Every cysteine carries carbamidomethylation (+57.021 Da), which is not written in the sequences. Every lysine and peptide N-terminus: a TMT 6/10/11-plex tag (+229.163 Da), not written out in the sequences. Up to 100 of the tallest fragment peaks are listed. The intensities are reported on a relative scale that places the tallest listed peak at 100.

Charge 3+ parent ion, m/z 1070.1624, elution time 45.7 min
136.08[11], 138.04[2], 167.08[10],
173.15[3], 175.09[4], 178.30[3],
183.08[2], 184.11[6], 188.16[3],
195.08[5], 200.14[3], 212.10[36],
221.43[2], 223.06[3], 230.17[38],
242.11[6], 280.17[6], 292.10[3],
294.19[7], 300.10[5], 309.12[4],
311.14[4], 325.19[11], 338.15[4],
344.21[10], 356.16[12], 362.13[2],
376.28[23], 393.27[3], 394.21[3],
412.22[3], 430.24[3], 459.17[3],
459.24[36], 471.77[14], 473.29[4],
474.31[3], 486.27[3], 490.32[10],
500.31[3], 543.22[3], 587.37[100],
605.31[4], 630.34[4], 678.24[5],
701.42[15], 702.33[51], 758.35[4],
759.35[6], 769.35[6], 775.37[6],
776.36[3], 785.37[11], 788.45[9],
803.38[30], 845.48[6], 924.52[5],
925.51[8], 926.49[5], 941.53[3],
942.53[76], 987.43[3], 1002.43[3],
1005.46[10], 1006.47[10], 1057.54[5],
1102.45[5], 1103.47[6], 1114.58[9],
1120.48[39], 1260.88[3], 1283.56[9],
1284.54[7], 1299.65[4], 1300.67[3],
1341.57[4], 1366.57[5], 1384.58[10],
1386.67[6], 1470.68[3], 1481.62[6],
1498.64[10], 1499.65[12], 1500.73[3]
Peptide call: NDQDTW(+15.99)DYTNPNLSGQGDPGSNPNK 90%
Mods: oxidation on W6 | Molecular formula: C129[13C]8H204N36[15N]2O51 | Calculated monoisotopic mass: 3207.4747 Da | Bond coverage: 19 of 24 | Neutral mass: 3207.465 Da
Ion assignments: 376.28 -> y1, 490.32 -> y2, 587.37 -> y3, 294.19 -> y3²⁺, 701.42 -> y4, 788.45 -> y5, 942.53 -> y7, 471.77 -> y7²⁺, 1057.54 -> y8, 1114.58 -> y9, 1299.65 -> y11, 1386.67 -> y12, 344.21 -> b1, 459.24 -> b2, 702.33 -> b4, 803.38 -> b5, 1005.46 -> b6, 1120.48 -> b7, 1283.56 -> b8, 1384.58 -> b9, 1498.64 -> b10, 473.29 -> y2-NH3, 924.52 -> y7-H2O, 925.51 -> y7-NH3, 785.37 -> b5-H2O, 987.43 -> b6-H2O, 1366.57 -> b9-H2O, 1481.62 -> b10-NH3, 184.11 -> internal-NP-CO, 212.10 -> internal-NP, 242.11 -> internal-PGS, 325.19 -> internal-PNL, 356.16 -> internal-PGSN, 412.22 -> internal-PNLS, 136.08 -> immonium Y, 230.17 -> cleaved tag, 1499.65 -> b10 iso1

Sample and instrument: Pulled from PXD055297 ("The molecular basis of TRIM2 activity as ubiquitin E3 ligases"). The study covers Homo sapiens and Mus musculus. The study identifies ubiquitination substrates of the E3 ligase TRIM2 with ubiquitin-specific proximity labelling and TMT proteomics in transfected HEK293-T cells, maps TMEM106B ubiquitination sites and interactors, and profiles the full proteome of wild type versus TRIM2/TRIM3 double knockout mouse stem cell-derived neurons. Conditions of this sample: method: TMT isobaric labelling, high pH reversed-phase fractionation, nanoLC-MS/MS DDA; fraction: fraction 7. Digestion enzyme: trypsin. Fragmentation was carried out by HCD.